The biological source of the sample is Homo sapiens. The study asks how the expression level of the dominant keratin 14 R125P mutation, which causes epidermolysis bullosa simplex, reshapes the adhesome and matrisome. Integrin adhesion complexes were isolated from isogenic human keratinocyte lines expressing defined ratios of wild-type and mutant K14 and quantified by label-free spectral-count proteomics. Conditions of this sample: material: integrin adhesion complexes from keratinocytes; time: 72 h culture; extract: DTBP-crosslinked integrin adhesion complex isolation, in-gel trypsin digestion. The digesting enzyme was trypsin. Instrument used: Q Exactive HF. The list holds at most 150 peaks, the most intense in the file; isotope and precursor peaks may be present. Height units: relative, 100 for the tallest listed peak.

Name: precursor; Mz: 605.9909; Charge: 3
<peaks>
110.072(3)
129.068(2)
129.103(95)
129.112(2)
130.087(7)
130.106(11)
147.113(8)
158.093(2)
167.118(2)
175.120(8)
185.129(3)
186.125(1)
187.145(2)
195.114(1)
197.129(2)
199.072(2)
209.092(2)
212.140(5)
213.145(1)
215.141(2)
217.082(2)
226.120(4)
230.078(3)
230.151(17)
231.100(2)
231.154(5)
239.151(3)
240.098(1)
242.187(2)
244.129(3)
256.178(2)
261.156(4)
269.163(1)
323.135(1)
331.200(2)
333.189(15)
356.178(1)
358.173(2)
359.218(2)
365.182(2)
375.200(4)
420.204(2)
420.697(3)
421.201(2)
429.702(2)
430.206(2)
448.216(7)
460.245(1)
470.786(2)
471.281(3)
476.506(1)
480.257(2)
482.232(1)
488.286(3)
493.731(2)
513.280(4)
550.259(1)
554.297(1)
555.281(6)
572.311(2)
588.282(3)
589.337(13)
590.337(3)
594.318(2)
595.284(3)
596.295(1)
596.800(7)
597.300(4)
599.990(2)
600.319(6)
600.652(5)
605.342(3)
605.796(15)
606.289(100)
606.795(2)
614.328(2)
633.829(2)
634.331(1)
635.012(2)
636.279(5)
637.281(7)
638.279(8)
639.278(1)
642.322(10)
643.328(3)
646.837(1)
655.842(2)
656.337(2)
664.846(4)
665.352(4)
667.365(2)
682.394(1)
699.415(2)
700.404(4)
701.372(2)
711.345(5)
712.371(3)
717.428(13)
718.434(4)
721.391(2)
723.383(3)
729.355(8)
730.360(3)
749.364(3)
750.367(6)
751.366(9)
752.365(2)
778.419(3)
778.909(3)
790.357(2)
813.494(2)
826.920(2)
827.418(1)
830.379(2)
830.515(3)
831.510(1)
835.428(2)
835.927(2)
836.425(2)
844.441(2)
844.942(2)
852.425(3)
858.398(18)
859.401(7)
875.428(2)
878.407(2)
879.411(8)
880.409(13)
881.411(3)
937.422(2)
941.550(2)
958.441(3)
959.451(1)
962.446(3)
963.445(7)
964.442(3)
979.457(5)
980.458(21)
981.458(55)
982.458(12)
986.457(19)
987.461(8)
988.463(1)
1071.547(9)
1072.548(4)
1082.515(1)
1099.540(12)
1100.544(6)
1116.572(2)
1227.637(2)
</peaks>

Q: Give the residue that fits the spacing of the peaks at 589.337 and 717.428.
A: Measured gap 128.091 versus residue mass 128.095: a match to lysine (K).

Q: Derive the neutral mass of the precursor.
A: From (m/z − 1.00728) × 3 we get 1814.951 Da.

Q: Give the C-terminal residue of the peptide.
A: It is lysine (K).

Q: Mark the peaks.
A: 129.103 is y1-H2O | 130.087 is y1-NH3 | 130.106 is y1-H2O iso1 | 147.113 is y1 | 239.151 is b2-NH3 | 244.129 is y2-NH3 | 256.178 is b2 | 261.156 is y2 | 356.178 is b6-H2O²⁺ | 358.173 is y3-NH3 | 359.218 is y6²⁺ | 365.182 is b6²⁺ | 375.200 is y3 | 420.697 is b7-H2O²⁺ | 421.201 is b7-H2O²⁺ iso1 | 429.702 is b7²⁺ | 430.206 is b7²⁺ iso1 | 470.786 is y8-H2O²⁺ | 471.281 is y8-NH3²⁺ | 488.286 is y4 | 493.731 is b8²⁺ | 513.280 is b4 | 572.311 is y5-NH3 | 589.337 is y5 | 590.337 is y5 iso1 | 599.990 is parent-H2O³⁺ | 600.319 is parent-NH3³⁺ | 600.652 is parent-NH3³⁺ iso1 | 614.328 is b10²⁺ | 642.322 is b5 | 643.328 is b5 iso1 | 655.842 is b11-H2O²⁺ | 664.846 is b11²⁺ | 665.352 is b11²⁺ iso1 | 699.415 is y6-H2O | 700.404 is y6-NH3 | 711.345 is b6-H2O | 717.428 is y6 | 718.434 is y6 iso1 | 721.391 is b12²⁺ | 729.355 is b6 | 730.360 is b6 iso1 | 813.494 is y7-NH3 | 826.920 is b14-NH3²⁺ | 827.418 is b14-NH3²⁺ iso1 | 830.515 is y7 | 835.428 is b14²⁺ | 835.927 is b14²⁺ iso1 | 836.425 is b14²⁺ iso2 | 858.398 is b7 | 859.401 is b7 iso1 | 941.550 is y8-NH3 | 986.457 is b8 | 987.461 is b8 iso1 | 988.463 is b8 iso2 | 1071.547 is a9 | 1072.548 is a9 iso1 | 1082.515 is b9-NH3 | 1099.540 is b9 | 1100.544 is b9 iso1 | 1227.637 is b10

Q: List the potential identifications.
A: VRQEESEQIKTLNNK - very high

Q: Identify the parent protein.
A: Keratin, type II cytoskeletal 7 (KRT7, P08729), residues 87 to 101.

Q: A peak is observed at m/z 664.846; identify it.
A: Identity of m/z 664.846: b11²⁺ - the first 11 residues (VRQEESEQIKT), charge 2+.

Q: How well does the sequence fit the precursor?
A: Against the calculated m/z of 605.9902, the error is +1.2 ppm.